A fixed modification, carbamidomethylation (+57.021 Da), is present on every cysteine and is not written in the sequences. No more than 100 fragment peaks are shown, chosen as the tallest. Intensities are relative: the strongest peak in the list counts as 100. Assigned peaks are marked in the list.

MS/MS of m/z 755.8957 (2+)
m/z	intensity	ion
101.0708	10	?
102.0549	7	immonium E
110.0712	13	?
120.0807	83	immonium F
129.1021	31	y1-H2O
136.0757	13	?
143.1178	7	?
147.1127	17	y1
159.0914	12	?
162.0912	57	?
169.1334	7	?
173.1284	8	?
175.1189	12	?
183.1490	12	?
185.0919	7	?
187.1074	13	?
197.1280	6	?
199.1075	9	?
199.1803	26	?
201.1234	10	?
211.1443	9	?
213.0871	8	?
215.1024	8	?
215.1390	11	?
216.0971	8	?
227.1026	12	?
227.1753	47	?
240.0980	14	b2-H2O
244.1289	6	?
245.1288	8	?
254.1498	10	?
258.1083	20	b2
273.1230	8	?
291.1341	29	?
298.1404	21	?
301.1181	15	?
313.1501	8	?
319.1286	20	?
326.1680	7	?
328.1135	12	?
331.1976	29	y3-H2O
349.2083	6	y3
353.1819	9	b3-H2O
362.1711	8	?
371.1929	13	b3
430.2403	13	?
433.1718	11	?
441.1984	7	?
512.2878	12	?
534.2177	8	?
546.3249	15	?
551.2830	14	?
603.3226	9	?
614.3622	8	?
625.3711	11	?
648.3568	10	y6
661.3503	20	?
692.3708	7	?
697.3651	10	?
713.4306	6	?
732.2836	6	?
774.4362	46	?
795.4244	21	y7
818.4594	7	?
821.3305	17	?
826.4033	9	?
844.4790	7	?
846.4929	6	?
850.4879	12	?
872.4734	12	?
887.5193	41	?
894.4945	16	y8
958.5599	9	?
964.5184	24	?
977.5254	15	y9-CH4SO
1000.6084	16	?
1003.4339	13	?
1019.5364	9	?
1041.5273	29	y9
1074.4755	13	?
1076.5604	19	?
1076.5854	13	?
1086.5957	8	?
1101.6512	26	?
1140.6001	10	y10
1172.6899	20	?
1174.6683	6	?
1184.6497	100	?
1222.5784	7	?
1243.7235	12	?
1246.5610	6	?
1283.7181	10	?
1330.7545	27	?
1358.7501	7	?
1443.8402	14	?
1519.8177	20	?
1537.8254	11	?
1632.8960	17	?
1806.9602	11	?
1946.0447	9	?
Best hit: [Acetyl]-TNLVM[Oxidation]VFGEITTK, probability 80%

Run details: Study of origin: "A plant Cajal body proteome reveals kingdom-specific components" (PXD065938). Sample source (organism): Nicotiana benthamiana. Digest: trypsin. Charge deconvolution was applied to those fragments whose charge was readable.